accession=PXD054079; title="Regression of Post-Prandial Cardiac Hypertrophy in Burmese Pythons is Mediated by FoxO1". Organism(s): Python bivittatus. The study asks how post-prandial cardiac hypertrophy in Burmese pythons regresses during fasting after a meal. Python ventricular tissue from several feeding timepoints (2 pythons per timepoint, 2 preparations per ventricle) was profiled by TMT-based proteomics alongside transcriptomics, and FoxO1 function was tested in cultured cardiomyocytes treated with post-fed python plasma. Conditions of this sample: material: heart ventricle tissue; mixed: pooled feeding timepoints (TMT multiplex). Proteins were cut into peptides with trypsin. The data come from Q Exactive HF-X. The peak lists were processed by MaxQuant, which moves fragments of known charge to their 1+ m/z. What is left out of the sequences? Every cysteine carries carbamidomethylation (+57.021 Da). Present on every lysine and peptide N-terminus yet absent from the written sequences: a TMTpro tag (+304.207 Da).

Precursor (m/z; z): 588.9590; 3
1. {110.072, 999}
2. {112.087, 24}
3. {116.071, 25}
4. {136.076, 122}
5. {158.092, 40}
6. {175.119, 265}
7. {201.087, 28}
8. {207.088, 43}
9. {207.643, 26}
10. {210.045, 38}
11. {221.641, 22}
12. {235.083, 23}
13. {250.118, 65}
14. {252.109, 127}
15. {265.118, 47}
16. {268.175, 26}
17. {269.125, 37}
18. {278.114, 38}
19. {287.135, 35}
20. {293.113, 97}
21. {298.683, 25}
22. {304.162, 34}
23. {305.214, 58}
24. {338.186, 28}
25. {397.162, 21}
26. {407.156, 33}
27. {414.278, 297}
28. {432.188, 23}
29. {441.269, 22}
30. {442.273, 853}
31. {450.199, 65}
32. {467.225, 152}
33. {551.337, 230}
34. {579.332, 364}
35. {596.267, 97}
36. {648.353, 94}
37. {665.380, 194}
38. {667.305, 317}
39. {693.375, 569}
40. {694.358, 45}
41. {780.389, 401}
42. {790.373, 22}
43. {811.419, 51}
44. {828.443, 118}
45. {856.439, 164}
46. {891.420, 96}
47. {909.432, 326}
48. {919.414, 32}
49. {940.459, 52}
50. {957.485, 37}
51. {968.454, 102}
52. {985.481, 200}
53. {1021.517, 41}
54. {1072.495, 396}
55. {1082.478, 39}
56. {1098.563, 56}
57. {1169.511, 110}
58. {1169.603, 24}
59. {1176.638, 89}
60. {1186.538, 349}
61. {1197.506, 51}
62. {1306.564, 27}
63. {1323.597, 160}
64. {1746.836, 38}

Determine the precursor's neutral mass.
By the relation M = (m/z − 1.00728) × 3, M is 1763.855 Da.

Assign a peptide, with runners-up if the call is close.
HHNYELAEYER (confidence 0.99)

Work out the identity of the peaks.
110.07: imm H
112.09: imm R-NH3
136.08: imm Y
158.09: y1-NH3
175.12: y1
201.09: internal AE
221.64: b1(2+)
250.12: internal NY-CO
252.11: internal HN
265.12: internal YE-CO
278.11: internal NY
287.14: y2-NH3
293.11: internal YE
304.16: y2
305.21: cleaved tag
338.19: b3-H2O(2+)
407.16: internal NYE
414.28: a1
442.27: b1
450.20: y3-NH3
467.23: y3
551.34: a2
579.33: b2
596.27: y4
665.38: a3
667.31: y5
693.38: b3
780.39: y6
828.44: a4
856.44: b4
891.42: y7-H2O
909.43: y7
957.49: a5
968.45: b5-NH3
985.48: b5
1072.50: y8
1098.56: b6
1169.51: y9-NH3
1169.60: b7
1186.54: y9
1306.56: y10-NH3
1323.60: y10

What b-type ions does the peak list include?
b1, b2, b3, b4, b5, b6 and b7.

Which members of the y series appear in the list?
y1, y2, y3, y4, y5, y6, y7, y8, y9 and y10.

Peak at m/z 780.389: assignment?
At m/z 780.389: y6, corresponding to the last 6 residues (LAEYER), charge 1+.